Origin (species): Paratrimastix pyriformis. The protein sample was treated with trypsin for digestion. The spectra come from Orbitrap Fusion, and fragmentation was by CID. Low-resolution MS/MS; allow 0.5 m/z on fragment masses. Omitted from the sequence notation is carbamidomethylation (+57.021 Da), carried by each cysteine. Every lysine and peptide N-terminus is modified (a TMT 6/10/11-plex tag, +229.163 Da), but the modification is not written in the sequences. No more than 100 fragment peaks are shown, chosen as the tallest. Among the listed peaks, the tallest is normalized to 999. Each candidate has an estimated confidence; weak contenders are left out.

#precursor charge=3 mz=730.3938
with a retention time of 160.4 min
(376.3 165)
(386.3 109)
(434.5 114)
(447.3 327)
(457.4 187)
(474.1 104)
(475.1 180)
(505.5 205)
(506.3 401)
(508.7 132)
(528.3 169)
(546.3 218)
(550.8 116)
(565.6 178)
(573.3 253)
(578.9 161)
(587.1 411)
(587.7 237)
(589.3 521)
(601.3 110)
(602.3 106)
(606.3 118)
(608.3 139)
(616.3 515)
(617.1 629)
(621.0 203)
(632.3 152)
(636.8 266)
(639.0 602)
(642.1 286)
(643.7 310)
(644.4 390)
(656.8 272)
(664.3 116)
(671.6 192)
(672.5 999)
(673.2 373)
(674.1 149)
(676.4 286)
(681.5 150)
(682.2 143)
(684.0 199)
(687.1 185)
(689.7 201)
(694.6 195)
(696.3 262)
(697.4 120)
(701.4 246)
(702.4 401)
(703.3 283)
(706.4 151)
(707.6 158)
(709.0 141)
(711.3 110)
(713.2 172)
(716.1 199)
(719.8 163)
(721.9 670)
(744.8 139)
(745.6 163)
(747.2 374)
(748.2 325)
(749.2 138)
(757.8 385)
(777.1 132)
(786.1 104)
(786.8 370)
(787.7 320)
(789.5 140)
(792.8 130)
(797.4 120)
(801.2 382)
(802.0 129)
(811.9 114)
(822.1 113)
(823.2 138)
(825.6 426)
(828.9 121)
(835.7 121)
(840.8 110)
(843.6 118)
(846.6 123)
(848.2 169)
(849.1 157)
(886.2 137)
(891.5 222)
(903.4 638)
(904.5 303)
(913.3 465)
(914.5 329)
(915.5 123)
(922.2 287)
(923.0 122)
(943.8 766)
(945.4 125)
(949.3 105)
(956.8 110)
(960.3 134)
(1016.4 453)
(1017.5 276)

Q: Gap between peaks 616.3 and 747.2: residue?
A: Gap of 130.9 observed, consistent with residue mass 131.0 for methionine (M).

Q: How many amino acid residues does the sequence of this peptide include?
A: 17 residues long.

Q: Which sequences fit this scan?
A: LPFDPNPYLGVMAQIER
Match confidence: high

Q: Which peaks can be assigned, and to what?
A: 616.3 is y5, 747.2 is y6, 903.4 is y8, 1016.4 is y9, 508.7 is y9++, 639.0 is y11++, 702.4 is b4, 913.3 is b6, 643.7 is b9++, 672.5 is b10++, 721.9 is b11++, 943.8 is b15++, 587.1 is b8++ or b3, 904.5 is y8 13C, 914.5 is b6 13C, 1017.5 is y9 13C

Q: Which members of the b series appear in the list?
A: b4, b6, b9, b10, b11 and b15.